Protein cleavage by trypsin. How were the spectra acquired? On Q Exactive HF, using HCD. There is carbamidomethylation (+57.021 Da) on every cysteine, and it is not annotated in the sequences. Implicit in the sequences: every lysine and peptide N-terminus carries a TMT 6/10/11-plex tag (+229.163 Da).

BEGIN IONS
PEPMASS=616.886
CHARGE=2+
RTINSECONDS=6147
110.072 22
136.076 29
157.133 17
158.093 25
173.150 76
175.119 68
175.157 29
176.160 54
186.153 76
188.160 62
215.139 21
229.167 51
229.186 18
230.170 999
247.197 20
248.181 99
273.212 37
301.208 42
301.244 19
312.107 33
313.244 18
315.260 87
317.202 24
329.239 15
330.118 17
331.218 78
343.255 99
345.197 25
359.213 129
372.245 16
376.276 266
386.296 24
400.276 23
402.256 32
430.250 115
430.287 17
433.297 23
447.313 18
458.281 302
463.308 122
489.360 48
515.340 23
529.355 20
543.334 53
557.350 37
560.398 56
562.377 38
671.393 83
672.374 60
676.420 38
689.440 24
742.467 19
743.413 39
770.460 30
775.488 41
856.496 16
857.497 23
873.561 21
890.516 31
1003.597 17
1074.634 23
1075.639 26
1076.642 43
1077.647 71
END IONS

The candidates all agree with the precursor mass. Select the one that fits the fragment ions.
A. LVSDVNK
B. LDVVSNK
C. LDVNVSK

Pick C, LDVNVSK. Counting the matched b and y ions gives 5 for A, 8 for B and 12 for C.

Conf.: 0.99
Interpreted peaks: intact tag at 230.170; a1+ at 315.260; b1+ at 343.255; y1+ at 376.276; a2+ at 430.287; b2+ at 458.281; y2+ at 463.308; a3+ at 529.355; b3+ at 557.350; y3+ at 562.377; b4+ at 671.393; y4+ at 676.420; a5+ at 742.467; b5+ at 770.460; y5+ at 775.488; b6+ at 857.497; y6+ at 890.516